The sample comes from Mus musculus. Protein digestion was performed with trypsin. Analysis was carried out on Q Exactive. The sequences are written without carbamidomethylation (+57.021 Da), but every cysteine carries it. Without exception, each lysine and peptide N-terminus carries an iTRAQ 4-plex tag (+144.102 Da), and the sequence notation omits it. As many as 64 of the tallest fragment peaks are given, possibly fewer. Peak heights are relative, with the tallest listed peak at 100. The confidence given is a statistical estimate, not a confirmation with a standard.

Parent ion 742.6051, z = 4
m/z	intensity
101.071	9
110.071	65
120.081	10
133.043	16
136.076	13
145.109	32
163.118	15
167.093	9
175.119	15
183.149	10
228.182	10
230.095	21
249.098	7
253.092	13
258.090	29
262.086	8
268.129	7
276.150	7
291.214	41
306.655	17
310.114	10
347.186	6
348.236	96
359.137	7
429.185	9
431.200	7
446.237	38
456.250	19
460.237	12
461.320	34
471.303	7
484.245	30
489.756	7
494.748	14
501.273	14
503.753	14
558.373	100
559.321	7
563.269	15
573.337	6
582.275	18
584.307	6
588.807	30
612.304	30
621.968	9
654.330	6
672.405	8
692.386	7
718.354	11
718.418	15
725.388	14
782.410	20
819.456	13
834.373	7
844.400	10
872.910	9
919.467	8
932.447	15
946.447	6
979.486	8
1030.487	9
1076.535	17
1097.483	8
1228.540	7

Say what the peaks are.
291.214 = y1 +K; 348.236 = y2 +G; 461.320 = y3 +L; 558.373 = y4 +P; 819.456 = y6 +TC; 979.486 = y7 +C; 1076.535 = y8 +P; 276.150 = b1 +M; 347.186 = b2 +A; 484.245 = b3 +H; 612.304 = b4 +Q; 306.655 = b4(2+); 725.388 = b5 +L; 782.410 = b6 +G; 919.467 = b7 +H; 460.237 = b7(2+); 503.753 = b8(2+) +S; 588.807 = b10(2+) +LG; 654.330 = b11(2+) +M; 718.354 = b12(2+) +Q; 844.400 = b14(2+) +HD; 563.269 = b14(3+); 872.910 = b15(2+) +G; 582.275 = b15(3+); 946.447 = b16(2+) +F; 494.748 = b8-H2O(2+); 456.250 = a3; 584.307 = a4; 230.095 = int. PC-CO; 253.092 = int. HD; 258.090 = int. PC; 262.086 = int. CT; 310.114 = int. HDG; 359.137 = int. PCT; 101.071 = imm(Q); 110.071 = imm(H); 120.081 = imm(F); 133.043 = imm(C(cam)); 145.109 = whole tag

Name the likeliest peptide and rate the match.
MAHQLGHSLGMQHDGFPCTCPLGK
Assignment confidence: 99%